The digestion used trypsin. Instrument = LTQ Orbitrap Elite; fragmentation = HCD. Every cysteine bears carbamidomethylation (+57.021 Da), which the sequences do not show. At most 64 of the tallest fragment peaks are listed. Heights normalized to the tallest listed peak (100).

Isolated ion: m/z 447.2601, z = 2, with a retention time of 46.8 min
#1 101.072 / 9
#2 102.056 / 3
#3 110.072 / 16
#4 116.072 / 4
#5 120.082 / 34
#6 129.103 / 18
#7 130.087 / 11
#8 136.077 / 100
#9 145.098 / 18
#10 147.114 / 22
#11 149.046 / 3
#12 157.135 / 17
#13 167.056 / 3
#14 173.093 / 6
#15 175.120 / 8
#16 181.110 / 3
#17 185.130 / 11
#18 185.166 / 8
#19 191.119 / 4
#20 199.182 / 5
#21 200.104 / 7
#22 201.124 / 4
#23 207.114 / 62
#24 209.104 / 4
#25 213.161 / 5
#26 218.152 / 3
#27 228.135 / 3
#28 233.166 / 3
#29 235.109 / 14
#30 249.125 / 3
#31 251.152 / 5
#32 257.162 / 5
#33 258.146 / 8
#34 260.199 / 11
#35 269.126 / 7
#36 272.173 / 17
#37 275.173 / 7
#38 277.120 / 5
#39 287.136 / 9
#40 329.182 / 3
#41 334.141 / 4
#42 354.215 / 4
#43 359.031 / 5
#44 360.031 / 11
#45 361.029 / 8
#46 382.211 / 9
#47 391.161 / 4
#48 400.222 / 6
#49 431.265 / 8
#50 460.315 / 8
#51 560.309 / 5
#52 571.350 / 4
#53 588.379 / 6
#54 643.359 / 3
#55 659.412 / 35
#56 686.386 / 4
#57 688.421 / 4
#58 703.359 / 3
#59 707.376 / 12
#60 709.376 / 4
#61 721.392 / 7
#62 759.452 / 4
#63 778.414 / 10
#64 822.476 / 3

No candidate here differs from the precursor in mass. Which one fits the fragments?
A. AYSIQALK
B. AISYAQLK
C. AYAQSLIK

Result: C, AYAQSLIK. The b and y ion matches total 5 for A, 5 for B and 7 for C.

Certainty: high, 99%
Assigned peaks: y1 at 147.11 | y2 at 260.20 | y4 at 460.32 | y5 at 588.38 | y6 at 659.41 | y7 at 822.48 | b2 at 235.11 | y1-H2O at 129.10 | y1-NH3 at 130.09 | y5-NH3 at 571.35 | a2 at 207.11 | internal AQ at 200.10 | internal SL at 201.12 | internal AQS-H2O at 269.13 | internal AQS at 287.14 | internal QSL at 329.18 | internal AQSL at 400.22 | imm Q at 101.07 | imm Y at 136.08